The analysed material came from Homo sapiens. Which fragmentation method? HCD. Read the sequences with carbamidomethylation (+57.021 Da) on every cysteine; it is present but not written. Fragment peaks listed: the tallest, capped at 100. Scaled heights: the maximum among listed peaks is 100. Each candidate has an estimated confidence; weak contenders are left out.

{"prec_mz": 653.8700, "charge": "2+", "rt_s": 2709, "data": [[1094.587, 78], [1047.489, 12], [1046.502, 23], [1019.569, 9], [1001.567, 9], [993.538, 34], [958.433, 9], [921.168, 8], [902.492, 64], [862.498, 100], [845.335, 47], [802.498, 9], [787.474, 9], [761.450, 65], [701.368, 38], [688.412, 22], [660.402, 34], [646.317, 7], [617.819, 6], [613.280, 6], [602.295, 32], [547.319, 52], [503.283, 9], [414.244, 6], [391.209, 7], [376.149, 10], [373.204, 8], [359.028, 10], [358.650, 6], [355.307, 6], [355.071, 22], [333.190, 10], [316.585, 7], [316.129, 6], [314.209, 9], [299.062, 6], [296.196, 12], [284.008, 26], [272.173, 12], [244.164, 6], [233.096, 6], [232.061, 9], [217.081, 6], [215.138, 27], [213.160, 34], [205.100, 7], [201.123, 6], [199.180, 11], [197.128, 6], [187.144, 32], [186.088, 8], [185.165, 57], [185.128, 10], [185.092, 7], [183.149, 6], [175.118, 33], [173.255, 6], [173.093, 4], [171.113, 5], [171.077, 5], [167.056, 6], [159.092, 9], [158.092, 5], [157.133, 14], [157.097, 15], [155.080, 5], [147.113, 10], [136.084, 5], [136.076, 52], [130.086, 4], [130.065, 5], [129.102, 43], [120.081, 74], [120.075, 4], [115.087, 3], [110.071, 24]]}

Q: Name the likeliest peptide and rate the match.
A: VLTMTTLSTIAR (prob. 99%)

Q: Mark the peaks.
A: 175.118 [y1], 547.319 [y5], 660.402 [y6], 761.450 [y7], 862.498 [y8], 993.538 [y9], 1094.587 [y10], 213.160 [b2], 314.209 [b3], 158.092 [y1-NH3], 296.196 [b3-H2O], 185.165 [a2]

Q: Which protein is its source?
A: Gamma-aminobutyric acid receptor subunit gamma-1 (GABRG1, Q8N1C3), residues 310 to 321; number of other genes with the same peptide: 2.

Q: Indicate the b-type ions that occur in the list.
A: b2 and b3.